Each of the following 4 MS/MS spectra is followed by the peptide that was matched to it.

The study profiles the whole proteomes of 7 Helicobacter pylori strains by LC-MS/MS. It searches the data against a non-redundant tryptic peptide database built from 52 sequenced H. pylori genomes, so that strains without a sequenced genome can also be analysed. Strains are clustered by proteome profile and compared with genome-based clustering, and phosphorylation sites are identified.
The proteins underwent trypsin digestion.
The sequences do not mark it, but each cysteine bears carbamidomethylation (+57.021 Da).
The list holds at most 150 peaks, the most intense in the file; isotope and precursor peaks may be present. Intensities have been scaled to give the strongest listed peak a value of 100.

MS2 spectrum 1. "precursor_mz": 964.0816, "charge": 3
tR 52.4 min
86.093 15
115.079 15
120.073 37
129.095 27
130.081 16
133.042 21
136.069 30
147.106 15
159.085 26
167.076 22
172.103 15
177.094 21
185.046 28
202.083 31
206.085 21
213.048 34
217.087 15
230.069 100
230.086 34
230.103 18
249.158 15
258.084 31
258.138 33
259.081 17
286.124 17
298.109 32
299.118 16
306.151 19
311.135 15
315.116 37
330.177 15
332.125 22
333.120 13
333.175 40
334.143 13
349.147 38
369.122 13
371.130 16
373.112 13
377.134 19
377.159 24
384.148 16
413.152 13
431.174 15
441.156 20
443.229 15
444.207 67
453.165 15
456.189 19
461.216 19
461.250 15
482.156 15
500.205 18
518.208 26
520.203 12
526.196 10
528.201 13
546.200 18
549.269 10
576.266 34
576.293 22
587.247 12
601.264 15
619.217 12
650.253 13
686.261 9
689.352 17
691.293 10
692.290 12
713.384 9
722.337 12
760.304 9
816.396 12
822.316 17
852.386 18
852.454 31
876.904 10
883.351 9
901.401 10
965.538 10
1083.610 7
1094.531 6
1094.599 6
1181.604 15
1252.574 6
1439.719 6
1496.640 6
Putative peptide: DNFWQMGDSGPCGPCSEIYIDQGEK (0.99)
Chemical formula: C122H176N32O44S3
Monoisotopic mass: 2889.1680 Da
Measured neutral mass: 2889.223 Da
Assignments:
- Imm-C(cam), 133.04
- a(2), 202.08
- b(2)-NH3, 213.05
- b(2), 230.07
- y(2)-H2O, 258.14
- internal GPC, 315.12
- y(3), 333.18
- a(3), 349.15
- b(3), 377.13
- y(4)-H2O, 443.23
- y(4)-NH3, 444.21
- y(4), 461.25
- b(4)-NH3, 546.20
- y(5), 576.27
- internal PCSEI, 587.25
- y(6), 689.35
- b(5), 691.29
- b(6), 822.32
- y(7), 852.39
- y(15)^2+, 876.90
- y(9), 1094.53
- y(10), 1181.60

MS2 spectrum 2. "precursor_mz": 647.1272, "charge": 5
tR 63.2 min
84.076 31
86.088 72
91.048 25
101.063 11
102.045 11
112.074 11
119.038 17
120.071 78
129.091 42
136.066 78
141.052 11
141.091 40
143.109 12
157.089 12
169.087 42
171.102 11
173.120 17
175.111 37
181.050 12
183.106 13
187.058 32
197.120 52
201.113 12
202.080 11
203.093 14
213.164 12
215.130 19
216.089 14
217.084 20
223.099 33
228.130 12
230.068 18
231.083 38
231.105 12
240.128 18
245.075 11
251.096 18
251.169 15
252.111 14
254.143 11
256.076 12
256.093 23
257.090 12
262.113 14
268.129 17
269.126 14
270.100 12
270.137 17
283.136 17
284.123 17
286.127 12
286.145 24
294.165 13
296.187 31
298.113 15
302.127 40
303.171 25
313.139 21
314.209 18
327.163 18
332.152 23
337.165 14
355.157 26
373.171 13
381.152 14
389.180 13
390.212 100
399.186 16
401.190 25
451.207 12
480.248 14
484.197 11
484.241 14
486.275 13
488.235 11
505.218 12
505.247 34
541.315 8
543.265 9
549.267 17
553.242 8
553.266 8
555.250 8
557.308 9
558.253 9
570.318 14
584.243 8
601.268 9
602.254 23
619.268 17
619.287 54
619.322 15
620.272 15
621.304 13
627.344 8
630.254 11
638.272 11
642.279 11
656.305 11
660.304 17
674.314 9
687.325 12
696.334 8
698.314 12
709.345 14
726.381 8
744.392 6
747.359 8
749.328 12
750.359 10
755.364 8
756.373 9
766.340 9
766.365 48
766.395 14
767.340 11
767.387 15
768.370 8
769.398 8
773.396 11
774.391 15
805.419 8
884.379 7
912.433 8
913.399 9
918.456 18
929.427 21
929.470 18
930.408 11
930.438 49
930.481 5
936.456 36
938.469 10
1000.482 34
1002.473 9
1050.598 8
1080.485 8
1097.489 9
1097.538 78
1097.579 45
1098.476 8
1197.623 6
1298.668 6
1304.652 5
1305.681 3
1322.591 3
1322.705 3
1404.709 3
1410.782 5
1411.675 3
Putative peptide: LKEDAESYLGESVTEAVITVPAYFNDSQR (0.90)
Chemical formula: C142H219N35O51
Monoisotopic mass: 3230.5619 Da
Measured neutral mass: 3230.600 Da
Assignments:
- b(5)-H2O^2+, 270.14
- y(2)-NH3, 286.15
- y(2), 303.17
- y(3)-NH3, 373.17
- y(3), 390.21
- b(4), 486.28
- y(4)-NH3, 488.24
- y(4), 505.25
- y(9)^2+, 549.27
- b(5), 557.31
- y(5)-H2O, 601.27
- y(5)-NH3, 602.25
- y(5), 619.29
- y(6)-NH3, 749.33
- b(7)-H2O, 755.36
- b(7)-NH3, 756.37
- y(6), 766.37
- b(7), 773.40
- y(7)-NH3, 912.43
- b(8)-H2O, 918.46
- y(7), 929.43
- b(8), 936.46
- y(8), 1000.48
- y(9)-NH3, 1080.49
- y(9), 1097.54
- b(24)-NH3^2+, 1298.67
- b(12)-H2O, 1304.65
- b(12), 1322.59
- b(13)-NH3, 1404.71
- y(12), 1410.78

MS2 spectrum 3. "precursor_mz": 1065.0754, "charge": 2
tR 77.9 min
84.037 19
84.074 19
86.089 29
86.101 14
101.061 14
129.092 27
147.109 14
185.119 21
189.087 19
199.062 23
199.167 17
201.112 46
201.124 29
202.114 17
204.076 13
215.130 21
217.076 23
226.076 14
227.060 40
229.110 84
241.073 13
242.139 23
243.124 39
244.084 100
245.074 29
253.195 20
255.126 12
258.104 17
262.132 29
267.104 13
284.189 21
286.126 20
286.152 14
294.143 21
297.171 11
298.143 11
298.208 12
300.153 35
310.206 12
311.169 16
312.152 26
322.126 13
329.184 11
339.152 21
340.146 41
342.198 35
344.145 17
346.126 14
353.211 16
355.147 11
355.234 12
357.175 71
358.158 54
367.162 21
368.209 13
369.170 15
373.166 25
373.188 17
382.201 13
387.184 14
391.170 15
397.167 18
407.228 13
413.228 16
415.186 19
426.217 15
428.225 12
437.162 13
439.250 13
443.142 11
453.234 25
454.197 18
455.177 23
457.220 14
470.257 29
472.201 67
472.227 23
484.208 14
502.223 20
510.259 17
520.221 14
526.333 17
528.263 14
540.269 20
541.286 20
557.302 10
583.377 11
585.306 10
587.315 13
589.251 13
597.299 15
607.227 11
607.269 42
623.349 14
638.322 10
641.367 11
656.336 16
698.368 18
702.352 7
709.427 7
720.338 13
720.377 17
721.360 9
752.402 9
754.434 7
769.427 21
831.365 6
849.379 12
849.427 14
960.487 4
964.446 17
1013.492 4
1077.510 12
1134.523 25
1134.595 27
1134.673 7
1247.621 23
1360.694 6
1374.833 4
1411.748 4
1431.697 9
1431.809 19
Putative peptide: DLQDIIAILGLDELSEEDK (0.99)
Chemical formula: C92H153N21O36
Monoisotopic mass: 2128.0787 Da
Measured neutral mass: 2128.136 Da
Assignments:
- y(1), 147.11
- a(2), 201.12
- b(2), 229.11
- y(2), 262.13
- internal IIA, 298.21
- a(3), 329.18
- b(3)-H2O, 339.15
- b(3)-NH3, 340.15
- internal DII, 342.20
- internal SEE, 346.13
- internal AILG, 355.23
- b(3), 357.18
- internal LDE, 358.16
- y(3)-H2O, 373.17
- y(3), 391.17
- internal GLDE, 415.19
- b(4)-H2O, 454.20
- b(4)-NH3, 455.18
- internal LQDI, 470.26
- b(4), 472.20
- y(4)-H2O, 502.22
- y(4), 520.22
- b(5), 585.31
- y(5)-H2O, 589.25
- y(5), 607.27
- b(6), 698.37
- y(6)-H2O, 702.35
- y(6), 720.34
- b(7)-NH3, 752.40
- b(7), 769.43
- y(7)-H2O, 831.37
- y(7), 849.38
- y(8), 964.45
- y(9), 1077.51
- y(10), 1134.52
- y(11), 1247.62
- y(12), 1360.69
- y(13), 1431.70

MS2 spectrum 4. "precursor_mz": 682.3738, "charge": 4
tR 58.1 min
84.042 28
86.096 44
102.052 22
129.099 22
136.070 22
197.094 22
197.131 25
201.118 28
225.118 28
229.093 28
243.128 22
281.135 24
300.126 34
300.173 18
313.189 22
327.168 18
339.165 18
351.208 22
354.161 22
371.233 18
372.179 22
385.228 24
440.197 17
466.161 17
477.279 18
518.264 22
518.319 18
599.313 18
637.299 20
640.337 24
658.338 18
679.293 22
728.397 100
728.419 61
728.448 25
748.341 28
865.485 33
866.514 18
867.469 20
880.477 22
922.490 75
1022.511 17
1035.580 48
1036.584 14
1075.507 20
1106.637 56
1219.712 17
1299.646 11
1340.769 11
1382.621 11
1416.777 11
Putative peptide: ELEINPSIVNVNGGAIAIGHPIGASGAR (0.90)
Chemical formula: C118H196N36O38
Monoisotopic mass: 2725.4511 Da
Measured neutral mass: 2725.466 Da
Assignments:
- Imm-L/I, 86.10
- a(1), 102.05
- b(2)-H2O, 225.12
- internal NGG, 229.09
- b(2), 243.13
- internal VNV, 313.19
- b(3)-H2O, 354.16
- b(3), 372.18
- y(6), 518.26
- b(5), 599.31
- y(8), 728.40
- y(9), 865.49
- y(27)^3+, 866.51
- y(10), 922.49
- y(11), 1035.58
- y(11) M+1, 1036.58
- y(12), 1106.64
- y(13), 1219.71